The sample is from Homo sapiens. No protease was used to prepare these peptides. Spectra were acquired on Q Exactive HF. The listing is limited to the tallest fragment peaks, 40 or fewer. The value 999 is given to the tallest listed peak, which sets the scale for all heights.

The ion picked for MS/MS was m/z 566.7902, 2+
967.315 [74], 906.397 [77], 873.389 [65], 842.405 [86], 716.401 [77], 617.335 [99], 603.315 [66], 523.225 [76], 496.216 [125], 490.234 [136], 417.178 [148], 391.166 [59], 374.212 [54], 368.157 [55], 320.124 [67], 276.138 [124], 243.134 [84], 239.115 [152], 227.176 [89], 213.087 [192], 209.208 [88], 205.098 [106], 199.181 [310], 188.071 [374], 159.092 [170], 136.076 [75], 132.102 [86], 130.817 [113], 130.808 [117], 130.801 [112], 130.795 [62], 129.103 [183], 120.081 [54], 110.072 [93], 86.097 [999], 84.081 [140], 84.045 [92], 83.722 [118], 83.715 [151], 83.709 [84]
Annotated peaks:
86.097,imm. L/I
199.181,a2+
213.087,int(PD)
159.092,imm. W
417.178,y3+
84.081,imm. K-NH3
490.234,int(M(+15.99)KDV)
276.138,int(M(+15.99)K)
205.098,y1+
617.335,b5+
227.176,b2+
842.405,y7-CH4SO+
906.397,y7+
716.401,b6+
320.124,y2+
391.166,int(M(+15.99)KD)
374.212,b3+
Assignment: IIM(+15.99)KDVPDW, secure
Mods: oxidation on M3
Calculated mass: 1131.5634 Da
Intensity explained: 54%
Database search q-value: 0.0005
Source protein: NADH dehydrogenase [ubiquinone] 1 alpha subcomplex subunit 13 (NDUFA13, Q9P0J0)
Residues the ladder does not order: K4-D5